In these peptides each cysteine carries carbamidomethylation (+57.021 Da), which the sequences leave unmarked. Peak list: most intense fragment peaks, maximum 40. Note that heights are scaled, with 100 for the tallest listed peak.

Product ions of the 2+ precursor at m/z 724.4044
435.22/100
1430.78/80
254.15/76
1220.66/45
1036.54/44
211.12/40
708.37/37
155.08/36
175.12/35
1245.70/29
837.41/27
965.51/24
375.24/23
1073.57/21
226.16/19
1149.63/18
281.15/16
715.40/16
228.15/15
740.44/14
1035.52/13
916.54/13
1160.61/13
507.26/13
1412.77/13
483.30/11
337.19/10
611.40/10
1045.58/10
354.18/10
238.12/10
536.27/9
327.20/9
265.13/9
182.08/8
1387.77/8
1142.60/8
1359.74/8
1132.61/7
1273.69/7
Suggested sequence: ARAIAKEGFESIR (0.99)
Formula: C63H106N20O19
Matched intensity: 51%
Cleavages seen: 9 of 12
Protein: Chaperonin homolog Hsp-60, mitochondrial (hsp-60, P50140)
Position in protein: 111-123
Cleavage: one end was not made by the enzyme
Residues the ladder does not order: A1-R2, G8-E10
Labelled peaks: [(1220.66, "y11"), (1036.54, "y9"), (211.12, "b2-NH3"), (708.37, "y6"), (175.12, "y1"), (1245.70, "a12"), (837.41, "y7"), (965.51, "y8"), (375.24, "y3"), (1073.57, "b10"), (1149.63, "y10"), (715.40, "prec-H2O²⁺"), (228.15, "b2"), (740.44, "b7"), (1160.61, "b11"), (483.30, "b5"), (611.40, "b6"), (1045.58, "a10"), (1142.60, "b11-H2O"), (1359.74, "y12-NH3"), (1132.61, "y10-NH3"), (1273.69, "b12")]

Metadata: The sample is from Caenorhabditis elegans. The sample: strain: syp-4::ha(ie29); gfp::cosa-1(meIs8); genotype: HA-tagged SYP-4, GFP-tagged COSA-1; material: meiotic nuclei from germline; time: young adult (48 hours after L1); medium: peptone-enriched nematode growth medium with E. coli OP50; treatment: bait: anti-HA antibody (SYP-4::HA); extract: anti-HA immunoprecipitation, in-gel digestion. The digest was prepared with chymotrypsin.